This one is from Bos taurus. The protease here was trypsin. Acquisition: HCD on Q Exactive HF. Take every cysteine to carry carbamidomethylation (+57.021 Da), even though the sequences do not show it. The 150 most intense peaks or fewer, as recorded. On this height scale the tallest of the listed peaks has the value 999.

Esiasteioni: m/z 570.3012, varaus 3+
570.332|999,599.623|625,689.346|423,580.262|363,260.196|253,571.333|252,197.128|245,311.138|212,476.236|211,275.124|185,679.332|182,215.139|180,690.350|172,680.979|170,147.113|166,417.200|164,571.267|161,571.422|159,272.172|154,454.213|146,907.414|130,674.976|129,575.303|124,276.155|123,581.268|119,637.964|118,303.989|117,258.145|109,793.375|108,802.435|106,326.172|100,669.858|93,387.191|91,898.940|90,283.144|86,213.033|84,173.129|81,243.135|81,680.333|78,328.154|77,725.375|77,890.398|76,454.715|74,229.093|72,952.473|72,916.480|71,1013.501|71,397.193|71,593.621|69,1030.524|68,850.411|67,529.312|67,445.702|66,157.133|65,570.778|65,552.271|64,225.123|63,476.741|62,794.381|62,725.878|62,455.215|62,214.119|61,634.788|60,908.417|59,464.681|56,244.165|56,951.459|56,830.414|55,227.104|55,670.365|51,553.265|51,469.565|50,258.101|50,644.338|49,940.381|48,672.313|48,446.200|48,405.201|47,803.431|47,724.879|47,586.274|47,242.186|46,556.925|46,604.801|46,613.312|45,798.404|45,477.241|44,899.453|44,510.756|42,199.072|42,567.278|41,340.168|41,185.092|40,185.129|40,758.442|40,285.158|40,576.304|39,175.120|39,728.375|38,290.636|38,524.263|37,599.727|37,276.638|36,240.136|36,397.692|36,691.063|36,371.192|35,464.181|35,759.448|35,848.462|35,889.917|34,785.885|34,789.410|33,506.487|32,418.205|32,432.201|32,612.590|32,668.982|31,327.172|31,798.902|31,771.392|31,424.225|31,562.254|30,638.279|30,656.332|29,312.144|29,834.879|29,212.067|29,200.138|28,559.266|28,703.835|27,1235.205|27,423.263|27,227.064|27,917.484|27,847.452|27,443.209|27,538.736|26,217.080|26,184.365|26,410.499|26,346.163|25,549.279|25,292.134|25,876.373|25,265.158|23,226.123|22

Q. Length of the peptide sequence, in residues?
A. Number of residues: 15.

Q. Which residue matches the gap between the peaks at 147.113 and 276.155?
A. The residue mass of glutamate (E) is 129.043, which matches the gap of 129.042.

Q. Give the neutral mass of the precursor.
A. 1707.882 Da, which is the difference m/z − 1.00728 multiplied by 3.

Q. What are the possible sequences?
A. IEQIQDSHAAVIQEK, probability 99%

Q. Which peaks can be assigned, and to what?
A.
ion	m/z
y(1)	147.113
a(2)	215.139
b(2)-H2O	225.123
b(2)	243.135
y(2)-H2O	258.145
y(2)	276.155
b(3)	371.192
y(3)-NH3	387.191
b(8)^2	476.236
b(8)^2 13C	476.741
b(8)^2 13C2	477.241
y(10)^2	549.279
y(11)-NH3^2	604.801
y(11)^2	613.312
b(12)-H2O^2	644.338
y(12)^2	669.858
y(12)^2 13C	670.365
y(13)-H2O^2	724.879
y(13)-NH3^2	725.375
y(13)-NH3^2 13C	725.878
y(7)	758.442
y(7) 13C	759.448
y(14)-H2O^2	789.410
y(14)^2	798.404
y(14)^2 13C	798.902
b(8)	951.459
Probable co-eluting peptide: HHAAYVNNLNVAEEK (3+), giving b(2) 275.124, b(3) 346.163, y(3) 405.201, b(4) 417.200, y(5) 575.303, b(5) 580.262, b(6) 679.332, y(6) 689.346, b(7) 793.375, y(7) 802.435, b(8) 907.414, y(8) 916.480, y(9) 1030.524